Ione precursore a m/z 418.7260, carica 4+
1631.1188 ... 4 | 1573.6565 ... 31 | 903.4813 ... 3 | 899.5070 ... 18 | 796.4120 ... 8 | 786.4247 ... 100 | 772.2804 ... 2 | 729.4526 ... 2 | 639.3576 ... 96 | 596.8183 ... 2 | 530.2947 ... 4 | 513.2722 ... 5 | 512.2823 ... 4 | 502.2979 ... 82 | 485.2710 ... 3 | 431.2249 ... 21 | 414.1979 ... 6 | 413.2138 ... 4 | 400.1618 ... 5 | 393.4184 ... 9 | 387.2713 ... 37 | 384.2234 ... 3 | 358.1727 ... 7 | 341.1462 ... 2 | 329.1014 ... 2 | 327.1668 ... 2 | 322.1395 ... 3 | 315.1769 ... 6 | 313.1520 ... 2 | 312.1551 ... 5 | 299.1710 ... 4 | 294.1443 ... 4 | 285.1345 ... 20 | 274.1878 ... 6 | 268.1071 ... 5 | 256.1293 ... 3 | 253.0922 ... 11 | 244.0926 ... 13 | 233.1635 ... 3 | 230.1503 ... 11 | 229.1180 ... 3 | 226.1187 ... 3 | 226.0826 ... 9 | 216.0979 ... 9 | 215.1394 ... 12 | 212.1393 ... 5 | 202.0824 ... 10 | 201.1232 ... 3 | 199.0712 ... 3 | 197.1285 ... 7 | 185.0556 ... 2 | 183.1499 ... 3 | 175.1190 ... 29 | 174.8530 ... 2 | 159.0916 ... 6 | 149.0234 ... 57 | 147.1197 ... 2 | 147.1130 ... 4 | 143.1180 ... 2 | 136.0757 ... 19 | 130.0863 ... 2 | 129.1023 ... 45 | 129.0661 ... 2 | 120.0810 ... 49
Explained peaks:
mz,ion
175.1190,y1
274.1878,y2
387.2713,y3
502.2979,y4
639.3576,y5
786.4247,y6
899.5070,y7
230.1503,b2
431.2249,b4
530.2947,b5
485.2710,y4-NH3
212.1393,b2-H2O
299.1710,b3-H2O
413.2138,b4-H2O
414.1979,b4-NH3
512.2823,b5-H2O
513.2722,b5-NH3
201.1232,internal DL-CO
202.0824,internal SN
216.0979,internal NE-CO
226.0826,internal NE-H2O
229.1180,internal DL
244.0926,internal NE
253.0922,internal HD
285.1345,internal FH
400.1618,internal FHD
120.0810,F immonium
Peptide call: TKSNVNEIFHDLVR
Conf.: almost certain, 98%
Calculated monoisotopic mass: 1670.8740 Da
Mass error: +0.5 ppm
Matched intensity: 67%
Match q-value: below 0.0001
Source protein: small monomeric GTPase (G4VFV4)
Precursor neutral mass: 1670.875 Da

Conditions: Species of origin: Schistosoma mansoni. The sample: material: esophageal fragment; time: adult, 45 days after mouse infection. Enzyme: trypsin.